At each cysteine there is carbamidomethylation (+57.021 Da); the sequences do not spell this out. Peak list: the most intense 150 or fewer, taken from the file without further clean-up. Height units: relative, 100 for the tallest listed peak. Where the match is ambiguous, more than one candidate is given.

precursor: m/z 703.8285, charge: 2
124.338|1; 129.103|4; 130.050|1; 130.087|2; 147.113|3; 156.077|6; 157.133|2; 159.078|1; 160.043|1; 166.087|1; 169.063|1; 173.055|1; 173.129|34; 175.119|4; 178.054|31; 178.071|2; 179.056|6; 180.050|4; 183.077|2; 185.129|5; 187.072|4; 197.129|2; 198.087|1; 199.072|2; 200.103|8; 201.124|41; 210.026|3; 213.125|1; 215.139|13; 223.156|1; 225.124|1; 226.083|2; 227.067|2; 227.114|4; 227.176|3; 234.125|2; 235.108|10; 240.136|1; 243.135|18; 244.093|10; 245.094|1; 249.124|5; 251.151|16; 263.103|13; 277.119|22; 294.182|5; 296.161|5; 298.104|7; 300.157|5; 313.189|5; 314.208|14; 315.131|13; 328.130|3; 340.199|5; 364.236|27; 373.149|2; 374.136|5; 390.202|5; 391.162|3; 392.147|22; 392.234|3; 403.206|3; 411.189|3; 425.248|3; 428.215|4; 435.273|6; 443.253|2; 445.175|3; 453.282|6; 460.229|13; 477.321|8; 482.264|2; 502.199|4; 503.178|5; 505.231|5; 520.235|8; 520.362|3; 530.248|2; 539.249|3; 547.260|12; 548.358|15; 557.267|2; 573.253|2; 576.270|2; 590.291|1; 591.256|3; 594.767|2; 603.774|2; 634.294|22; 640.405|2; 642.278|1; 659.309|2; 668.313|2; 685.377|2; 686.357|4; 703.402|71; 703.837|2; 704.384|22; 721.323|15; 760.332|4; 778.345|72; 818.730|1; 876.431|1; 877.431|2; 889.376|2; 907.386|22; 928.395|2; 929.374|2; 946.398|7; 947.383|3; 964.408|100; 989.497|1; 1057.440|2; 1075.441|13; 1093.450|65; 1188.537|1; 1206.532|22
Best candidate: SLLEGEGSSSGGGGGR, probability 0.99
Precursor mass error: -0.6 ppm
Matched intensity: 53%
Backbone bonds with an ion: 11 of 15
Organism: Mus musculus
Fragment assignments:
* 175.119 = y1
* 403.206 = y5
* 460.229 = y6
* 547.260 = y7
* 634.294 = y8
* 721.323 = y9
* 778.345 = y10
* 907.386 = y11
* 964.408 = y12
* 1093.450 = y13
* 1206.532 = y14
* 603.774 = y14^2
* 201.124 = b2
* 314.208 = b3
* 443.253 = b4
* 760.332 = y10-18
* 889.376 = y11-18
* 946.398 = y12-18
* 947.383 = y12-17
* 1075.441 = y13-18
* 1188.537 = y14-18
* 594.767 = y14-18^2
* 482.264 = b5-18
* 173.129 = a2
* 159.078 = int. EG-28
* 169.063 = int. EG-18
* 187.072 = int. EG
* 215.139 = int. LE-28
* 225.124 = int. LE-18
* 226.083 = int. GEG-18
* 227.176 = int. LL
* 243.135 = int. LE
* 244.093 = int. GEG
* 300.157 = int. LEG
* 245.094 = int. GEG+i

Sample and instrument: The sample was taken from Mus musculus. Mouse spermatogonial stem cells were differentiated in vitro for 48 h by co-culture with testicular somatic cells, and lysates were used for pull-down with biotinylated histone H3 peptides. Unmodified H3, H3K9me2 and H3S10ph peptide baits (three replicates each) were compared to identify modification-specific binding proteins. The protein sample was treated with trypsin for digestion. The measurements were made on Orbitrap Fusion Lumos. Fragments with a clear isotope pattern were recalculated as singly charged ions.